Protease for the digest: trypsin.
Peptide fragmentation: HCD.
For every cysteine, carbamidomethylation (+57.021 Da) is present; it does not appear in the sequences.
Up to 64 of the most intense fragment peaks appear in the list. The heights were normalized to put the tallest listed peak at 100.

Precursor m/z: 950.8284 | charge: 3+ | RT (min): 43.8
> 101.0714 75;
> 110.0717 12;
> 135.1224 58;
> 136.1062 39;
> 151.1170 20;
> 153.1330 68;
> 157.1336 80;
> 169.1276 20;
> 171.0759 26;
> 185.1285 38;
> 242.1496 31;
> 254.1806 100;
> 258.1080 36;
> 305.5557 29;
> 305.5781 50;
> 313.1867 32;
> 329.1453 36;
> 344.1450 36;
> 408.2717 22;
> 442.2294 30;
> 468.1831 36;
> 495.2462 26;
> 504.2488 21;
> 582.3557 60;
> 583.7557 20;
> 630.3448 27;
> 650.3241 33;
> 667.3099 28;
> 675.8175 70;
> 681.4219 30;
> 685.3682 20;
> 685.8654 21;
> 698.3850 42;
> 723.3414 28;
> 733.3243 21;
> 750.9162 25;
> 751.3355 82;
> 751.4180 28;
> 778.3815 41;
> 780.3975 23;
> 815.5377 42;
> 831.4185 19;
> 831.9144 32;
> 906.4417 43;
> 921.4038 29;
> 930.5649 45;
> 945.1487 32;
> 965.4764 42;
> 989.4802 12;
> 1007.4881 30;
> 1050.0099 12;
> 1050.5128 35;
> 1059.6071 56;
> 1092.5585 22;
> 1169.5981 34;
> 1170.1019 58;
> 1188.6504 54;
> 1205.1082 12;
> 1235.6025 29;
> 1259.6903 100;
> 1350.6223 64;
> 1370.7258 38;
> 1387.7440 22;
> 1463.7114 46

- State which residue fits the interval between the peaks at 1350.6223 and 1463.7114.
  The spacing of 113.0891 matches leucine or isoleucine (L/I), whose residue mass is 113.0841.

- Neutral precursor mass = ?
  Subtract 1.00728 from the m/z and multiply the result by 3: 2849.463 Da.

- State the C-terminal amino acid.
  Lysine, K.

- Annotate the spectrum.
  153.1330 → y1
254.1806 → y2
582.3557 → y5
681.4219 → y6
815.5377 → y7
408.2717 → y7²⁺
930.5649 → y8
1059.6071 → y9
1188.6504 → y10
1259.6903 → y11
630.3448 → y11²⁺
1387.7440 → y12
750.9162 → y13²⁺
1169.5981 → y20²⁺
1205.1082 → y21²⁺
185.1285 → b2
313.1867 → b3
442.2294 → b4
650.3241 → b6
778.3815 → b7
906.4417 → b8
1007.4881 → b9
504.2488 → b9²⁺
1235.6025 → b11
1350.6223 → b12
675.8175 → b12²⁺
1463.7114 → b13
831.9144 → b15²⁺
135.1224 → y1-H2O
136.1062 → y1-NH3
1370.7258 → y12-NH3
685.3682 → y12-H2O²⁺
685.8654 → y12-NH3²⁺
1092.5585 → y19-NH3²⁺
989.4802 → b9-H2O
495.2462 → b9-H2O²⁺
667.3099 → b12-NH3²⁺
157.1336 → a2
945.1487 → precursor-NH3³⁺
242.1496 → internal LQ
258.1080 → internal QE
329.1453 → internal QEA
344.1450 → internal LDD
101.0714 → imm. Q
110.0717 → imm. H
751.4180 → y13²⁺ isotope
1170.1019 → y20²⁺ isotope

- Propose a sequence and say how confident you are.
  ALQEAHQQTLDDLQAEEDK[Label:13C(6)]VNTLTK[Label:13C(6)], probability 90%

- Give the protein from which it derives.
  Myosin-2 (Myh2, G3UW82), residues 1005 to 1029; the same sequence is also encoded elsewhere (other genes: 3).

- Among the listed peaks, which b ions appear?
  b2, b3, b4, b6, b7, b8, b9, b11, b12, b13 and b15.

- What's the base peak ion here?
  m/z 254.1806 is y2: the last 2 residues (TK), charge 1+.